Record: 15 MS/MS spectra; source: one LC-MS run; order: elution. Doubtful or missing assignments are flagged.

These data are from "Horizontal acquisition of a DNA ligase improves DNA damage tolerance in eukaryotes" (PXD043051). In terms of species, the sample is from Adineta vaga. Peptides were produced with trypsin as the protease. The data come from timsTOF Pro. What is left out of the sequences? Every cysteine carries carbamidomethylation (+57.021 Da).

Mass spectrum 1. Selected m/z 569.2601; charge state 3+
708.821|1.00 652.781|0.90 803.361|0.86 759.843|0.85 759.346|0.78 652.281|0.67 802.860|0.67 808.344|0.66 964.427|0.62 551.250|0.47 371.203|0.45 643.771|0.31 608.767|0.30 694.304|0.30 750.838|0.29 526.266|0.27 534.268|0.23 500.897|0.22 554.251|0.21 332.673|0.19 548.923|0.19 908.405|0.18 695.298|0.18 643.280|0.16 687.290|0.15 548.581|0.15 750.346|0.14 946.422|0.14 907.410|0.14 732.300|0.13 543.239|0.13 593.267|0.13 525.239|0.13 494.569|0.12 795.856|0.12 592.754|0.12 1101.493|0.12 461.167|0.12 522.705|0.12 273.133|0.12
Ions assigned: no assignments
Interpretation: unassigned

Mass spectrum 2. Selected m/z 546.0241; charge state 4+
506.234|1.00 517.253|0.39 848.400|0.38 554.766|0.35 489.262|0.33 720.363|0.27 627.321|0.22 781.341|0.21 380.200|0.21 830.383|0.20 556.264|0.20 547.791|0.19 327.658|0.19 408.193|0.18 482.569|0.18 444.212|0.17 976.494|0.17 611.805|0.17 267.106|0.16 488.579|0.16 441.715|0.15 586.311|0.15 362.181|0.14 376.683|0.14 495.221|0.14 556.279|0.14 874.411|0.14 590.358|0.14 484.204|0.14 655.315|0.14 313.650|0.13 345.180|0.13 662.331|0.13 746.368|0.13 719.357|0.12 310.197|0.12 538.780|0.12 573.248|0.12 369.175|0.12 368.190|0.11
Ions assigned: no assignments
Interpretation: no reliable match

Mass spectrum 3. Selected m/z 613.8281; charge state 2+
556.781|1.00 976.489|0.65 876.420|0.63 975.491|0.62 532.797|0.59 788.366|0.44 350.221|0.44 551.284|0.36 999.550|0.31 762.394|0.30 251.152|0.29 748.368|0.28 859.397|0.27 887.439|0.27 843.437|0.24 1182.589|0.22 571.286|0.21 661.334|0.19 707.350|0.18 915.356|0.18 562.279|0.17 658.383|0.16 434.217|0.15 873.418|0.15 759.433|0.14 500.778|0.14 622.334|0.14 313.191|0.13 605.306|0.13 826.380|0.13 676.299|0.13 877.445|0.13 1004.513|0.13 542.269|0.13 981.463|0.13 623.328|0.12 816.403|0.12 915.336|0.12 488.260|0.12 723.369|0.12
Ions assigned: y6 at 661.33, y7 +S at 748.37, y8 +Q at 876.42, y9 +V at 975.49, y10^2 +H at 556.78, b2 +IH at 251.15, b3 +V at 350.22, b6 +QSG at 622.33, y8-17 at 859.40, b6-17 at 605.31, y9 M+1 at 976.49
Interpretation: IHVQSGWDGVK via the M+1 peak (confidence 0.99)
Formula: C55H84N16O16

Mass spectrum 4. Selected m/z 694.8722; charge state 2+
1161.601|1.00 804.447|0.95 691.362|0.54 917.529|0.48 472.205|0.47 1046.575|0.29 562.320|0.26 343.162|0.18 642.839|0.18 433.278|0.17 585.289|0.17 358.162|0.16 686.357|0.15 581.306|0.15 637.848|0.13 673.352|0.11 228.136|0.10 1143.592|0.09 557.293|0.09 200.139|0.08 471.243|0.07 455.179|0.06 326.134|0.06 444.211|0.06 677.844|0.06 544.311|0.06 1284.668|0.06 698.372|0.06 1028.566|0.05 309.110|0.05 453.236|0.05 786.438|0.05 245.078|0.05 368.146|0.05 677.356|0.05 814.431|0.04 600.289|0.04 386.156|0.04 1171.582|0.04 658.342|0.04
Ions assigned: y4 at 433.28, y5 +E at 562.32, y6 +E at 691.36, y7 +I at 804.45, y8 +I at 917.53, y9 +Q[+0.9840] at 1046.58, y10 +D at 1161.60, y10^2 at 581.31, y11^2 +I at 637.85, b2 +NI at 228.14, b3 +D at 343.16, b4 +Q[+0.9840] at 472.21, b5 +I at 585.29, b6 +I at 698.37, y5-18 at 544.31, y6-18 at 673.35, y7-18 at 786.44, y9-18 at 1028.57, y10-18 at 1143.59, b3-17 at 326.13, b4-17 at 455.18, a2 at 200.14, a4 at 444.21, a5 at 557.29, precursor-17^2 at 686.36, int. DQ[+0.9840] at 245.08, int. IDQ[+0.9840] at 358.16, int. IDQ[+0.9840]I at 471.24
Interpretation: NIDQ[+0.9840]IIEEGTKK (confidence 0.99)
Formula: C59H101N15O23; Source protein: Large ribosomal subunit protein P2 (EDS130_LOCUS9640, A0A816EM27)

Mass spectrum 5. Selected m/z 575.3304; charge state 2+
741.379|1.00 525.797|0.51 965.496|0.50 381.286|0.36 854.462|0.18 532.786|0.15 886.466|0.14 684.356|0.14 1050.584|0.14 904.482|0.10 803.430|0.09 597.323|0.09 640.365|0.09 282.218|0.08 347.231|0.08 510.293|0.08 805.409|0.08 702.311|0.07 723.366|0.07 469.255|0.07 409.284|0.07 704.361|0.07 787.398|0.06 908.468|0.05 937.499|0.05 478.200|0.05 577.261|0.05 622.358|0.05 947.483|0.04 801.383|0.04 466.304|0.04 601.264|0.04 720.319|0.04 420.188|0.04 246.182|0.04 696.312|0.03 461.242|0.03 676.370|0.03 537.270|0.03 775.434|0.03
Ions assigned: y2 +VK at 246.18, y3 +T at 347.23, y4 +Y at 510.29, y5 +S at 597.32, y6 +S at 684.36, y7 +G at 741.38, y8 +L at 854.46, y9 +T[-18.0106] at 937.50, y9^2 at 469.26, y10 +L at 1050.58, y10^2 at 525.80, b4 at 409.28, b5 +G at 466.30, b7 +SS at 640.37, b8 +Y at 803.43, b9 +T at 904.48, y7-18 at 723.37, b7-18 at 622.36, b9-18 at 886.47, a4 at 381.29, a8 at 775.43
Interpretation: VLT[-18.0106]LGSSYTVK (confidence 0.65); alternatively VIT[-18.0106]LGSSYTVK (confidence 0.25)

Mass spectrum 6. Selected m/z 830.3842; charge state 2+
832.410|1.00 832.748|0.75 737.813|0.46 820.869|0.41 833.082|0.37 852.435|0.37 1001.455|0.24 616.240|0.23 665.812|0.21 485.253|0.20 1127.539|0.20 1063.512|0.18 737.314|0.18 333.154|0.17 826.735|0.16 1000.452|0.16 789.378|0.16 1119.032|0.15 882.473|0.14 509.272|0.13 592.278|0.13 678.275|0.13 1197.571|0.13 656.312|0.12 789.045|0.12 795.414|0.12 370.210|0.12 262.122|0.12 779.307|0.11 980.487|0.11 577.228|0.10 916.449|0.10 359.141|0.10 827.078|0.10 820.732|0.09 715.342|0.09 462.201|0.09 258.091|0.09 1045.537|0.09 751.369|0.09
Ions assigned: y3 +YFR at 485.25, y6 +PNV at 795.41, y7 +G at 852.44, y8 +Q at 980.49, b2 +NF at 262.12, b3 +A at 333.15, b4 +E at 462.20, b5 +D at 577.23, b6 +T at 678.28, y9-18 at 1063.51, precursor-17^2 at 820.87
Interpretation: NFAEDTQGPNVYFR via the M+2 peak (confidence 0.80); alternatively NFAEDTQ[+0.9840]GPNVYFR via the M+1 peak (confidence 0.20)

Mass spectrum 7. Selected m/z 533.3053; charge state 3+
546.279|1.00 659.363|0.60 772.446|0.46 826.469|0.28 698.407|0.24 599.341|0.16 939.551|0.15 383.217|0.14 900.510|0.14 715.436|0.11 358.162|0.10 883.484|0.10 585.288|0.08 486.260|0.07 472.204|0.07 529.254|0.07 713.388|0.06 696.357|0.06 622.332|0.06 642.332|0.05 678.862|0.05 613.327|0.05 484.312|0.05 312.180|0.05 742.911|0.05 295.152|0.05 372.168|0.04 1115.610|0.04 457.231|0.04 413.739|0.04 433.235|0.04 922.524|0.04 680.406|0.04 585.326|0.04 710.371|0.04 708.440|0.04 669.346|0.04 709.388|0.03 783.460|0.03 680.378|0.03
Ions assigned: y2 +HR at 312.18, y3 +A at 383.22, y4 +Y at 546.28, y5 +I at 659.36, y6 +L at 772.45, y7 +Q at 900.51, y10^2 +T[+27.9949]DV at 622.33, y11^2 +L at 678.86, y12^2 +K at 742.91, b4 at 484.31, b5 +D at 599.34, b6 +V at 698.41, b7 +Q at 826.47, b7^2 at 413.74, b8 +L at 939.55, y2-17 at 295.15, y4-17 at 529.25, y5-17 at 642.33, y7-17 at 883.48, y10-18^2 at 613.33, b6-18 at 680.41, b8-17 at 922.52, int. LT[+27.9949]D at 358.16, int. YAH at 372.17, int. LT[+27.9949]DV at 457.23, int. T[+27.9949]DVQ at 472.20, int. KLT[+27.9949]D at 486.26
Interpretation: LKLT[+27.9949]DVQLIYAHR (confidence 0.90)
Formula: C73H120N20O20

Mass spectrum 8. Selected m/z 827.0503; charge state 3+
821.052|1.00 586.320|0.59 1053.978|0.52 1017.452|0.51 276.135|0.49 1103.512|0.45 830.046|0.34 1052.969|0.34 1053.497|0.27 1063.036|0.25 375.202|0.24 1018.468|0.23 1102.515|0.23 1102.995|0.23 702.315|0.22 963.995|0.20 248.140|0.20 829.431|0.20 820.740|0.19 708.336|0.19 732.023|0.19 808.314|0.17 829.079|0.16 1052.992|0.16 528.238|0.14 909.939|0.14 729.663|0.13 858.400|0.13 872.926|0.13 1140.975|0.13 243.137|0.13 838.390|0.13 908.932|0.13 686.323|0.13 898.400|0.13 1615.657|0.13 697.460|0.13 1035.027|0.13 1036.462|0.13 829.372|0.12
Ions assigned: y15^2 at 858.40, y16^2 +T at 908.93, y18^2 +GC at 1017.45, y20^2 +VA at 1102.52, b2 +QF at 276.14, b3 +V at 375.20, b12^2 at 686.32, b19^2 at 1052.97, a2 at 248.14, precursor-18^3 at 821.05
Interpretation: QFVAGCTHPE[+14.0157]VMNSSNFPSDIK (confidence 0.20); alternatively QFVAGCTHPEVMNSSNFPSD[+14.0157]IK (confidence 0.15)

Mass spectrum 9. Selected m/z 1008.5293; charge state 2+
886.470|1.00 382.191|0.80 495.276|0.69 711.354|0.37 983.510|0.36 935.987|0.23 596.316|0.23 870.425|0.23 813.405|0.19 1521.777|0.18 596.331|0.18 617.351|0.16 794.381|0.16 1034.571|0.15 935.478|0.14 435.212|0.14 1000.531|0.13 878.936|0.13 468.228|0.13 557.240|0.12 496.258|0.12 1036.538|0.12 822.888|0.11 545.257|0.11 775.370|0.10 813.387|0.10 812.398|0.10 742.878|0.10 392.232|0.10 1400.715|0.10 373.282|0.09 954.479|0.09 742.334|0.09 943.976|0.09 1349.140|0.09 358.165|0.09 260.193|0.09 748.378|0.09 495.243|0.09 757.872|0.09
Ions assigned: no assignments
Interpretation: unknown

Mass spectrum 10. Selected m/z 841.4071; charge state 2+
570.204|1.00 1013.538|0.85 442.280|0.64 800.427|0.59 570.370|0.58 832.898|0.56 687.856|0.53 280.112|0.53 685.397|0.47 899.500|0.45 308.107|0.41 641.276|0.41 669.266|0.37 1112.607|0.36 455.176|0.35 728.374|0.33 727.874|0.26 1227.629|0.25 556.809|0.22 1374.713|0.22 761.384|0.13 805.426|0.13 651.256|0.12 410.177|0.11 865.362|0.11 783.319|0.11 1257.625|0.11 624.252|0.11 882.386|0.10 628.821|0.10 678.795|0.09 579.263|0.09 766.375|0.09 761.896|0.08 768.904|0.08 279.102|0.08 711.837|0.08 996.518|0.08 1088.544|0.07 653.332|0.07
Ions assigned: y4 at 442.28, y5 +K at 570.37, y6 +D at 685.40, y7 +D at 800.43, y8 +V at 899.50, y9 +N at 1013.54, y10 +V at 1112.61, y10^2 at 556.81, y11 +D at 1227.63, y12 +F at 1374.71, y12^2 at 687.86, y13^2 +F at 761.38, b2 +CF at 308.11, b3 +F at 455.18, b4 +D at 570.20, b5 +V at 669.27, b6 +N at 783.32, b7 +V at 882.39, y9-17 at 996.52, b5-18 at 651.26, b7-17 at 865.36, a2 at 280.11, a5 at 641.28, precursor-17^2 at 832.90
Interpretation: CFFDVNVDDKPLGR (confidence 0.75)

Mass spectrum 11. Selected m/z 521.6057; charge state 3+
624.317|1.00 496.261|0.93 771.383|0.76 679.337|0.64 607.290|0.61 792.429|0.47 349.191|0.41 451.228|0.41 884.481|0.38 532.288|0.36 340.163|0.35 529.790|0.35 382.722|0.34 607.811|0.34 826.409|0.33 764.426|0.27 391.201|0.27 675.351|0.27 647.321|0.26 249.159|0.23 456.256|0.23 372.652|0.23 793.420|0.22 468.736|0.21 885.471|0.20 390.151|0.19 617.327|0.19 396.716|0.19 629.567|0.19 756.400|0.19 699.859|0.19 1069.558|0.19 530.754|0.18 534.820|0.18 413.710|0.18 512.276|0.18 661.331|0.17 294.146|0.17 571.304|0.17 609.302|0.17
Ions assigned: y3 +MAK at 349.19, y4 +F at 496.26, y5 +Q at 624.32, y6 +F at 771.38, y7 +L at 884.48, b4 at 451.23, b6 +VE at 679.34, b7 +L at 792.43, b7^2 at 396.72, b10^2 +FQF at 607.81, y5-17 at 607.29, b5-18 at 532.29, b6-18 at 661.33, b12-18^2 at 699.86, a7 at 764.43
Interpretation: QPD[-18.0106]KVELFQFMAK (confidence 0.75); alternatively QPDKVE[-18.0106]LFQFMAK (confidence 0.10)

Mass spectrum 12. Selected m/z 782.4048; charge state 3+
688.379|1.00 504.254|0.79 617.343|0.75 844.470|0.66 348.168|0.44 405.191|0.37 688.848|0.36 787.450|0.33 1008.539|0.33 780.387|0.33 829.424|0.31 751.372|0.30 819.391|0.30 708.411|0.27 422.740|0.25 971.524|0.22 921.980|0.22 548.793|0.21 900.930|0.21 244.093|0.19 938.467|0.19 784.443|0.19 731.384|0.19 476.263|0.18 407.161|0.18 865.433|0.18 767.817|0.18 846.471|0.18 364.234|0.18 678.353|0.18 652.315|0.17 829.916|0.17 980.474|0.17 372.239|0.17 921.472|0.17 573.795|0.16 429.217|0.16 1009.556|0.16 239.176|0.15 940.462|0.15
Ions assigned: y5 at 708.41, y7^2 +KD at 476.26, y8 +G at 1008.54, y13^2 at 751.37, y15^2 +VG at 829.42, y17^2 +LA at 921.47, b3 +LD[-18.0106]H at 348.17, b4 +G at 405.19, b5 +V at 504.25, b6 +L at 617.34, b7 +A at 688.38, b8 +V at 787.45, b9 +G at 844.47, b9^2 at 422.74, b17^2 at 819.39, b18^2 +Y at 900.93, int. GAD at 244.09, y17^2 M+1 at 921.98
Interpretation: LD[-18.0106]HGVLAVGYGADSGKDYWLVK (confidence 0.85)
Formula: C109H161N27O31

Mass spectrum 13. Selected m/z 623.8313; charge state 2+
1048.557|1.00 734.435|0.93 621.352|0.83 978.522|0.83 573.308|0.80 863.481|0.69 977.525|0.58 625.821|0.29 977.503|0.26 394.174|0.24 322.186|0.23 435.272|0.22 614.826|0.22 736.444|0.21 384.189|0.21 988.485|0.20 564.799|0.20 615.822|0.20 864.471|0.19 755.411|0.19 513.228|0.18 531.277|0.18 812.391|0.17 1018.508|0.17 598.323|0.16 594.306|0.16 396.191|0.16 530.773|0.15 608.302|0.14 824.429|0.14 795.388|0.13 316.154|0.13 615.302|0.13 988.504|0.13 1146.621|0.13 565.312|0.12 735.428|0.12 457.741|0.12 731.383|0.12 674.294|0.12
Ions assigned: no assignments
Interpretation: no confident match

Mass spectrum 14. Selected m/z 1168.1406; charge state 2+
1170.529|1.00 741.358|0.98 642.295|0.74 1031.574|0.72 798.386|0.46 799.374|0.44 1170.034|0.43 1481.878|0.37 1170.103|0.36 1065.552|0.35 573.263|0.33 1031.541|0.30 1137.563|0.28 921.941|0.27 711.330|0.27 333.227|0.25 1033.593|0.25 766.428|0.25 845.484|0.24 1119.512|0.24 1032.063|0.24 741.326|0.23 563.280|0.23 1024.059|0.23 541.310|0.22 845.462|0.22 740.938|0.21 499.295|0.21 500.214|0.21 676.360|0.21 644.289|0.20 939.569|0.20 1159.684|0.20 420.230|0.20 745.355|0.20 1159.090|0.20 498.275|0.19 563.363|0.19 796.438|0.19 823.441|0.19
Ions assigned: y8 at 845.48, y14^2 at 740.94, y21^2 at 1031.57, b4 at 500.21, b6 +AA at 642.30, b7 +V at 741.36, b8 +G at 798.39, b11 +GPI at 1065.55
Interpretation: ICPEAAVGGPIALIQNGDIISVK (confidence 0.45)

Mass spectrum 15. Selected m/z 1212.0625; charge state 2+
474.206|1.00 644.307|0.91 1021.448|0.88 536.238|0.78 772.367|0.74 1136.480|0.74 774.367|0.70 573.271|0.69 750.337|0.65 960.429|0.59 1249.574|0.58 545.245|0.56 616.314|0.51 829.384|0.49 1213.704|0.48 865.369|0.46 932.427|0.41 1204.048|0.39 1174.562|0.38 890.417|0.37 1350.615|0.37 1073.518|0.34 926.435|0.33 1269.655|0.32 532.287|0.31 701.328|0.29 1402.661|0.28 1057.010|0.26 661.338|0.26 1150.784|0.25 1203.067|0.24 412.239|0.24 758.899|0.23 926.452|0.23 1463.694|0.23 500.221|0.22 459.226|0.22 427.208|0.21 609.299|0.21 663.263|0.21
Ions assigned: no assignments
Interpretation: no confident match